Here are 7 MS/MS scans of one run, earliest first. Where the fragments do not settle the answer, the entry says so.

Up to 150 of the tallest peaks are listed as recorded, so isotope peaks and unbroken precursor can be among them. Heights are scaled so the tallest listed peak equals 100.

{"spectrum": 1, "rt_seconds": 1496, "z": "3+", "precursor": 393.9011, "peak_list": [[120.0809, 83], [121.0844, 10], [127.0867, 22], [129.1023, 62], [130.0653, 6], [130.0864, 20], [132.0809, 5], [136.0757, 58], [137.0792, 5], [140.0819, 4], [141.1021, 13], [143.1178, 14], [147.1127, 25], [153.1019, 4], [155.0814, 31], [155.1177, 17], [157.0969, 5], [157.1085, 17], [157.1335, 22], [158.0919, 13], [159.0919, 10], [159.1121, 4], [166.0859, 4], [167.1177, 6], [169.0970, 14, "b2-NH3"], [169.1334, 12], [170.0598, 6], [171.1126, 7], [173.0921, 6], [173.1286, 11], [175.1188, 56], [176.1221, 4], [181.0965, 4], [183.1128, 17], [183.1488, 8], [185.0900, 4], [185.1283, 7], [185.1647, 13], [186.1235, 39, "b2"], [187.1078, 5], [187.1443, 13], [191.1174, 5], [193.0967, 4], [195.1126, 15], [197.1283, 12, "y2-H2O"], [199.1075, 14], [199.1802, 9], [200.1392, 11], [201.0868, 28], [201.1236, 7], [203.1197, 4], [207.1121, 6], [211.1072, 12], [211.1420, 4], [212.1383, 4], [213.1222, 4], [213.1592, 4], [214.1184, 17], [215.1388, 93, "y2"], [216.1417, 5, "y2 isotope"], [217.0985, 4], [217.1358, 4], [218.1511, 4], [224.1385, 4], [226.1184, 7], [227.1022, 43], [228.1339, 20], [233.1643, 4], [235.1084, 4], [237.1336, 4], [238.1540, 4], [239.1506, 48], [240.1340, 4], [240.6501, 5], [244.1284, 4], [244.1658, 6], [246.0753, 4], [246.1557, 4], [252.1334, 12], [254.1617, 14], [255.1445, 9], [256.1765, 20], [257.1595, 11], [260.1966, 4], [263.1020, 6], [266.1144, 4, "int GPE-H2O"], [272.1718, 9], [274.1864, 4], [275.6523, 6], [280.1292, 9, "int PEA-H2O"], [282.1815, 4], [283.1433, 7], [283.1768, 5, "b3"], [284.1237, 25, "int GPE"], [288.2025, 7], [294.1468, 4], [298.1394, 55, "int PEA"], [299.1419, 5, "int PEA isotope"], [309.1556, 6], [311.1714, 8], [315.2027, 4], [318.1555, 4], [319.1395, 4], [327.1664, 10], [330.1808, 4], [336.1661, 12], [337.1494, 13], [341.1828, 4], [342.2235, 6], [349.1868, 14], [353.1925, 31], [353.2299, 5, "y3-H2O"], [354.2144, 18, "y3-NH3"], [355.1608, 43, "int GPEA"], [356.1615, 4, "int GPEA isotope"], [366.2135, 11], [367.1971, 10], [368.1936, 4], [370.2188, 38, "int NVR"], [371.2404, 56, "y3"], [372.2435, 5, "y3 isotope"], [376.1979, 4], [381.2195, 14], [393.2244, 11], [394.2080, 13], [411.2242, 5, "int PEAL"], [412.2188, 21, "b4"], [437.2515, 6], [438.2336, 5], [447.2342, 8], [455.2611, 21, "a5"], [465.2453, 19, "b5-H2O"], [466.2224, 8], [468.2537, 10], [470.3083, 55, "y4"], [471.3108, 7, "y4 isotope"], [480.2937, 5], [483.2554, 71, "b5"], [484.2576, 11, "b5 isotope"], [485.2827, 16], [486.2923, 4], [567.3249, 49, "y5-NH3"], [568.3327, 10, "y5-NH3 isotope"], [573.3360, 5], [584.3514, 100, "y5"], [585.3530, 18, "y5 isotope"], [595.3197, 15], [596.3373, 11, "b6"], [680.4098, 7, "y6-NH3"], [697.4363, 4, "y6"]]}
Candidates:
  KGPEALNVRPV (confidence 99%)
Mods: none | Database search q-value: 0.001

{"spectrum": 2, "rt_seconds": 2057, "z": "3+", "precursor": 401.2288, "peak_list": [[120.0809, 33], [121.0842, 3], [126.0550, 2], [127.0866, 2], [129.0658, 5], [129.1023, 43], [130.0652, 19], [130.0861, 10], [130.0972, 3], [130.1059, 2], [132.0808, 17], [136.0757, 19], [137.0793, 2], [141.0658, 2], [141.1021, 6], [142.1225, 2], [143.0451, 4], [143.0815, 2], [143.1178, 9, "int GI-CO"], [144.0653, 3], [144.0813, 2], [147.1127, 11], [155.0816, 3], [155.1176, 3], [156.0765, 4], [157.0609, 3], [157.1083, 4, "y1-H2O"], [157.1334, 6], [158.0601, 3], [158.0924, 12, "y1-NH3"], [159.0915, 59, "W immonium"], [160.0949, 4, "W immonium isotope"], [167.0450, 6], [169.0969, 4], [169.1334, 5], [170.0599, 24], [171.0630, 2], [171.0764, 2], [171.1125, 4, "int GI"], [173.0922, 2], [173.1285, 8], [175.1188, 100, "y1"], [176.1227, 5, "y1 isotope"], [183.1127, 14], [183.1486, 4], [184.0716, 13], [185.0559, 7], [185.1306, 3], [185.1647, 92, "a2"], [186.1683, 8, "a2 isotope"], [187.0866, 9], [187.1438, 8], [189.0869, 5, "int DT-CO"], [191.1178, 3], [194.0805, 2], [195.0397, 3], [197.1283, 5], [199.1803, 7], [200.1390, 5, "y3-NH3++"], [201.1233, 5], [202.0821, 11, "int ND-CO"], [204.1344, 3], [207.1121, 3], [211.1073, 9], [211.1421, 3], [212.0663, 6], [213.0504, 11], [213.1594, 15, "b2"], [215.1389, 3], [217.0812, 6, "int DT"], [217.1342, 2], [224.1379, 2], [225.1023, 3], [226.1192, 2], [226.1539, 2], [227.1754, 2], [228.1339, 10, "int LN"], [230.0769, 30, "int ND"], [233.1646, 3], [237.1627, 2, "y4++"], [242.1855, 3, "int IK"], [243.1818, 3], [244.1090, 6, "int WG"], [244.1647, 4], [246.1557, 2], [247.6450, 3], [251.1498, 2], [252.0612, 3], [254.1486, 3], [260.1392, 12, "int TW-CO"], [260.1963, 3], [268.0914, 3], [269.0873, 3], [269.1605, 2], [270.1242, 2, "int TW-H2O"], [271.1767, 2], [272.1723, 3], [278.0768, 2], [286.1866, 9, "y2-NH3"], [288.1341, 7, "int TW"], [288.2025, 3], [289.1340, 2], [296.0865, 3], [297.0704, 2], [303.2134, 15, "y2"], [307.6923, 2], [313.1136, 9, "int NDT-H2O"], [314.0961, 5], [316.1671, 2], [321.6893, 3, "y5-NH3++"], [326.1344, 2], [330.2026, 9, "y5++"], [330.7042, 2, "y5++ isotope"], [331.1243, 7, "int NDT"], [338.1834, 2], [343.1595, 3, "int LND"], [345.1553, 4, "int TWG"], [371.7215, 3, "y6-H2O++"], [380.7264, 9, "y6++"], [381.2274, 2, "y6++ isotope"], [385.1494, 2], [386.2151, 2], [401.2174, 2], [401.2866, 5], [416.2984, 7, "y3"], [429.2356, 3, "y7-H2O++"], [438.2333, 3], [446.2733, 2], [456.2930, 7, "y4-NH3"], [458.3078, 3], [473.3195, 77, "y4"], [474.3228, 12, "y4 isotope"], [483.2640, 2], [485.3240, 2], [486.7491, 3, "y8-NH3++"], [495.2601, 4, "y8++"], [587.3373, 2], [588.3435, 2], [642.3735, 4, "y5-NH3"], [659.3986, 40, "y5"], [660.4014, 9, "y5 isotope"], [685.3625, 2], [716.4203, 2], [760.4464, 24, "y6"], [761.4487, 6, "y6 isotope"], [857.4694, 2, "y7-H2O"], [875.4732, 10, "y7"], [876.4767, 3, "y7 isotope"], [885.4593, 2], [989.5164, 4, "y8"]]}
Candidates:
  VLNDTWGIKR (confidence 99%)
Mods: none | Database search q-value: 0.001

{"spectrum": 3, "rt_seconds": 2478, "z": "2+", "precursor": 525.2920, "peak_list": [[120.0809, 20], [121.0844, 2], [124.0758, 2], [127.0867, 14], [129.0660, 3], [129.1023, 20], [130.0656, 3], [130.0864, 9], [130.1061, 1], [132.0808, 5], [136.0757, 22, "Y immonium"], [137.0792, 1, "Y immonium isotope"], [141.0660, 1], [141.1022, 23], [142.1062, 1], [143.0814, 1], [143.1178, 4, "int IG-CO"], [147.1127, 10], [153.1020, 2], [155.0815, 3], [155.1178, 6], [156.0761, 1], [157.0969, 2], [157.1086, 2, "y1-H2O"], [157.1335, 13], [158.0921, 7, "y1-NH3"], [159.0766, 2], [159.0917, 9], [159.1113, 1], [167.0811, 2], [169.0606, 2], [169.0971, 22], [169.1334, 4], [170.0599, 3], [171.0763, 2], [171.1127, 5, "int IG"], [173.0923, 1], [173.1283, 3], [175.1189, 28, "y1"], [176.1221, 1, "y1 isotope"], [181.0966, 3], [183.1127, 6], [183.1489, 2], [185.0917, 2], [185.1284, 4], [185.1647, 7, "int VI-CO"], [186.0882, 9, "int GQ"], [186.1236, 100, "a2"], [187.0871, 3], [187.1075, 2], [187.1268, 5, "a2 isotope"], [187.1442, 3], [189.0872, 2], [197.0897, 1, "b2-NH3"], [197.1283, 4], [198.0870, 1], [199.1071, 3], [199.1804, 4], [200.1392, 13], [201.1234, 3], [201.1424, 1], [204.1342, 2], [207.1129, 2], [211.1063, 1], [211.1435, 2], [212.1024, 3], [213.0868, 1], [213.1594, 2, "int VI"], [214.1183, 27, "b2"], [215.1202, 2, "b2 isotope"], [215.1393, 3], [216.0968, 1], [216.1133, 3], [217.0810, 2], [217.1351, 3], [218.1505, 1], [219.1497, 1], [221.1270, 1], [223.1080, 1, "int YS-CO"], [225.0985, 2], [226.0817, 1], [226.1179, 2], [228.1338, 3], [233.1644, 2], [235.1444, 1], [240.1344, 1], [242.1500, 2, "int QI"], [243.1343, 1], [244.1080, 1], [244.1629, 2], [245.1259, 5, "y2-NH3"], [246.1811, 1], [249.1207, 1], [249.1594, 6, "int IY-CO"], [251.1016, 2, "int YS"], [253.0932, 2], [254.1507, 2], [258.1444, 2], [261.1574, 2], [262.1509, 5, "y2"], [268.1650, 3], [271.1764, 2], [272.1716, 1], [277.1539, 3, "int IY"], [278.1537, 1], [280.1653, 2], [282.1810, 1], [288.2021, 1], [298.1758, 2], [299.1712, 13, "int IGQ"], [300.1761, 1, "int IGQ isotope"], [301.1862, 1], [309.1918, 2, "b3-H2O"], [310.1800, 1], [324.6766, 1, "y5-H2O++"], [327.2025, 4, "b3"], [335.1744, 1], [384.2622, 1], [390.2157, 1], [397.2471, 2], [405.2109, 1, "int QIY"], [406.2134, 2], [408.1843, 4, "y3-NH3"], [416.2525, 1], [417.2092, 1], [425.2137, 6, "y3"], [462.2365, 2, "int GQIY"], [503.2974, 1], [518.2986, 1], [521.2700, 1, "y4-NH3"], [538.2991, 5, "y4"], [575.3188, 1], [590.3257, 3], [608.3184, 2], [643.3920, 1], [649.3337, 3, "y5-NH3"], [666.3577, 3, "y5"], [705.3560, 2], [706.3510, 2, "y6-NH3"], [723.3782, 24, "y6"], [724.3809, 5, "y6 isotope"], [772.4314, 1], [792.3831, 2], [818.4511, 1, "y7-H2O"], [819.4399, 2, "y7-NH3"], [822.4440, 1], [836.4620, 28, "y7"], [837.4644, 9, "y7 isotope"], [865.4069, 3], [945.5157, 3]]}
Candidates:
  NVIGQIYSR (confidence 99%)
Mods: none | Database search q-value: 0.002

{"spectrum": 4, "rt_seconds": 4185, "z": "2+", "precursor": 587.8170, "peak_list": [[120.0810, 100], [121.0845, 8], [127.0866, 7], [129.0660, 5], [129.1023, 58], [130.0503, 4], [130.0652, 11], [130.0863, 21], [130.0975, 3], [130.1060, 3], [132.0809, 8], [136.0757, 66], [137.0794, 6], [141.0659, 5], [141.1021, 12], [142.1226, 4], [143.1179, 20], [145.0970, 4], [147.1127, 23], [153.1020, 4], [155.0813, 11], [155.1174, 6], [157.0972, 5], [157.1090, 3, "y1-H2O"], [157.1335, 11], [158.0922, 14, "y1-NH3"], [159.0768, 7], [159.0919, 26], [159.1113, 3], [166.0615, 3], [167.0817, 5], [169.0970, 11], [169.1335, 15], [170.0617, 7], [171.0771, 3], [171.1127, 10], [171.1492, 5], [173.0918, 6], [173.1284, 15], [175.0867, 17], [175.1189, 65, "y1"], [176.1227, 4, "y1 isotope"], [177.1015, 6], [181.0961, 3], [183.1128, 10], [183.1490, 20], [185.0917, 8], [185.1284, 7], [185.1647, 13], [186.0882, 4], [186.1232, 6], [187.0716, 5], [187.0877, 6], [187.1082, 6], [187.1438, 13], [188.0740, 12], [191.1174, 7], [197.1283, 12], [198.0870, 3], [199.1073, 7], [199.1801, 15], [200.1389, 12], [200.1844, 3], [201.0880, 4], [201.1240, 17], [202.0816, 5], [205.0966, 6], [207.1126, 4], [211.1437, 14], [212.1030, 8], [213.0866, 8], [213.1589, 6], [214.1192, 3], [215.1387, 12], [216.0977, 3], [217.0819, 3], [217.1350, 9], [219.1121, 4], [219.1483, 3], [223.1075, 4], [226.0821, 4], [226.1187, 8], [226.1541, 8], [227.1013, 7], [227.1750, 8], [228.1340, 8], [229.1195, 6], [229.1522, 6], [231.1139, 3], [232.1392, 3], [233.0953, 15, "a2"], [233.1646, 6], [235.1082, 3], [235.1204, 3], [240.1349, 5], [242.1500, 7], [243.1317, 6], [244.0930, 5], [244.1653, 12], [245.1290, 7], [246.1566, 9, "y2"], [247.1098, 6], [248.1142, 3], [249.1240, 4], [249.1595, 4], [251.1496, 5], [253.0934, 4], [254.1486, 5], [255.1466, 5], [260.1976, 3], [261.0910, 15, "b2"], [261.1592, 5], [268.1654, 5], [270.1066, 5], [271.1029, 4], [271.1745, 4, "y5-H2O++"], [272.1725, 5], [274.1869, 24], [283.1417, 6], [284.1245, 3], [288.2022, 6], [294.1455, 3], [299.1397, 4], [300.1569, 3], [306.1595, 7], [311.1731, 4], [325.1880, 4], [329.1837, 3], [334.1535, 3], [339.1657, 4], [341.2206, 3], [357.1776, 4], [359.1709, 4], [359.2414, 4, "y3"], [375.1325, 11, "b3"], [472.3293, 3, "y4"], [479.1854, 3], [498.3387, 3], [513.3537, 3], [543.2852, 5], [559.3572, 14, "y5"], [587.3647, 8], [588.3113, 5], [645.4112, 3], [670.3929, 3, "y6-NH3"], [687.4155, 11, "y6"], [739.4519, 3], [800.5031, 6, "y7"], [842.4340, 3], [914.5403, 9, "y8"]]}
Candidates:
  MENLQSLLAR (confidence 90%)
Mods: none | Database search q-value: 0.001

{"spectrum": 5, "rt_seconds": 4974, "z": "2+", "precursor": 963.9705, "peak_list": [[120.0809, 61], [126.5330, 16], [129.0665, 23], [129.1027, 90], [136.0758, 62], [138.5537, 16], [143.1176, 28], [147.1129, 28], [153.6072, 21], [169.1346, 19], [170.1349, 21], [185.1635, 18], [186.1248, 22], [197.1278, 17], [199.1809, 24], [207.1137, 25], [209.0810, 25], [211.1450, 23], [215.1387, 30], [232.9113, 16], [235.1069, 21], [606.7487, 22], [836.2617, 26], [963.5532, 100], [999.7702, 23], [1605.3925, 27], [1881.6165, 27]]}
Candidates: no peptide assigned

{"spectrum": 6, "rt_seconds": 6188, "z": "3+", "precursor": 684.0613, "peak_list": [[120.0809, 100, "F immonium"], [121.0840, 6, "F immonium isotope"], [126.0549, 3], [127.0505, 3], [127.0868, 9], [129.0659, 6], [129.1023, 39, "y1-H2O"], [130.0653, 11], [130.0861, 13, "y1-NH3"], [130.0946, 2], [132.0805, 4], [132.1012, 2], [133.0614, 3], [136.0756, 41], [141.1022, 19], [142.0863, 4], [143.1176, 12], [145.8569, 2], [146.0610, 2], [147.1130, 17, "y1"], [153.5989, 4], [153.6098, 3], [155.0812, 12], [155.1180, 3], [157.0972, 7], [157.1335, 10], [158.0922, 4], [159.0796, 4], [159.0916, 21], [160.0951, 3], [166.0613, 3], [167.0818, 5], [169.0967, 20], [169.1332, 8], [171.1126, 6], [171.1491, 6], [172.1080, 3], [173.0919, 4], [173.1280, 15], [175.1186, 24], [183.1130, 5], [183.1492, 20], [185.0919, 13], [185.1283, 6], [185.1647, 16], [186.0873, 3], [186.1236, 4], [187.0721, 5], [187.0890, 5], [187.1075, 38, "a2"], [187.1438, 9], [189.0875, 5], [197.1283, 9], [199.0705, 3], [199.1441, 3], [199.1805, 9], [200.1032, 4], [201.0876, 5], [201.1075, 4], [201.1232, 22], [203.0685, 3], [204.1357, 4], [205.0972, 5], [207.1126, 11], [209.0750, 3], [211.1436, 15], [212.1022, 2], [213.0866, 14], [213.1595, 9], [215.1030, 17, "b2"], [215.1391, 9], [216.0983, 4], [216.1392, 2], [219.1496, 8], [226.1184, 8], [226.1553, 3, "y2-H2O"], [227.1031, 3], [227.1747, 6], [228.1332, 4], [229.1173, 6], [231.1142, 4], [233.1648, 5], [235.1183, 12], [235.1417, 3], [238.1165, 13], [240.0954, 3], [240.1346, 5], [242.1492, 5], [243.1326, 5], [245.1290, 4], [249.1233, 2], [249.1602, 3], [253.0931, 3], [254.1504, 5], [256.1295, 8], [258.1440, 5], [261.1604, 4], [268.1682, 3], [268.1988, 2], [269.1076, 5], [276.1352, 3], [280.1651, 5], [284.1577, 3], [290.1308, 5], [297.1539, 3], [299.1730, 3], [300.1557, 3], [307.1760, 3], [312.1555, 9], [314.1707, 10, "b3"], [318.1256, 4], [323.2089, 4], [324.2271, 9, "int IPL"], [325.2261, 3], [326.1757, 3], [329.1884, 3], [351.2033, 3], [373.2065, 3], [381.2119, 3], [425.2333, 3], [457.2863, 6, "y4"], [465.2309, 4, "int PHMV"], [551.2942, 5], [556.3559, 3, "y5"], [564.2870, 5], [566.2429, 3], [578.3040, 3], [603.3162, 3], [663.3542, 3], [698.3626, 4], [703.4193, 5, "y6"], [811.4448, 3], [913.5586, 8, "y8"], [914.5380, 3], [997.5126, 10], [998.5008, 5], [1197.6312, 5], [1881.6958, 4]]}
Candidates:
  DVVVFPHMVIPLFVGRPK (confidence 70%)

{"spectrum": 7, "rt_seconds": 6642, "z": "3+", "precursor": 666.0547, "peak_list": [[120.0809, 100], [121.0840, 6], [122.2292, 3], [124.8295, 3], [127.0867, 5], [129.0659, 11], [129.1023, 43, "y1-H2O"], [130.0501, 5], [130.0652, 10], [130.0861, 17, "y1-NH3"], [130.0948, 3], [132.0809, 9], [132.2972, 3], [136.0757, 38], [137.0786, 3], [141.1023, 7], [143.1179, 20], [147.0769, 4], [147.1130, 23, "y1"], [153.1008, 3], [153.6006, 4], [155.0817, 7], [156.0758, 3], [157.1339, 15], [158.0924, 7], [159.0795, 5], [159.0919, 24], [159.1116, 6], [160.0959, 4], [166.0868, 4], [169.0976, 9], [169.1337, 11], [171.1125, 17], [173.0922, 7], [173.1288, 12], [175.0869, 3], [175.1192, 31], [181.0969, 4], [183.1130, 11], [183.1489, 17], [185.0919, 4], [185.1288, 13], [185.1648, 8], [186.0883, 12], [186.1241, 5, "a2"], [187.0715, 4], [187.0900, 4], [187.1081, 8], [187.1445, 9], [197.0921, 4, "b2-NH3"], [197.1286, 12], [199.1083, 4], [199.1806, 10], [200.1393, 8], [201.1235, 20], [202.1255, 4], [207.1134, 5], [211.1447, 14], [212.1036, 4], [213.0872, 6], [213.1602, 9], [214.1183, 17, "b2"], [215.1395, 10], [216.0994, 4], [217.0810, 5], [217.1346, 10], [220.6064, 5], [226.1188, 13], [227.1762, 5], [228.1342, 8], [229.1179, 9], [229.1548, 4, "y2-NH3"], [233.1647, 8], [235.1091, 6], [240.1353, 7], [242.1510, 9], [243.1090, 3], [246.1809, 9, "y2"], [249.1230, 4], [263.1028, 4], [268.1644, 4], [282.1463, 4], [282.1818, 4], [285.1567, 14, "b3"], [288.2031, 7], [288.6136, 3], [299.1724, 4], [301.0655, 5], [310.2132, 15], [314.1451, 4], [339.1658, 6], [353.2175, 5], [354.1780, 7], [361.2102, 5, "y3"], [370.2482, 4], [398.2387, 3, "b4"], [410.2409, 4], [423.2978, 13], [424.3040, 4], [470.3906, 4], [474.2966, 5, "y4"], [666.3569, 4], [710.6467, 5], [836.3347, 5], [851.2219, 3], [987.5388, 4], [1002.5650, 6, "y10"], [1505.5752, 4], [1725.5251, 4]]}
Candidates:
  VNALGIGAQGLGGLTTVLDVK (confidence 90%)
Mods: none | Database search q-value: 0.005

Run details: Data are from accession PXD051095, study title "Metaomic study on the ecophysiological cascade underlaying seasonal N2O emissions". Conditions of this sample: organism: wastewater treatment plant microbial community; extract: total protein, tryptic peptides. The protease here was trypsin. MS instrument: Q Exactive Plus | fragmentation: HCD.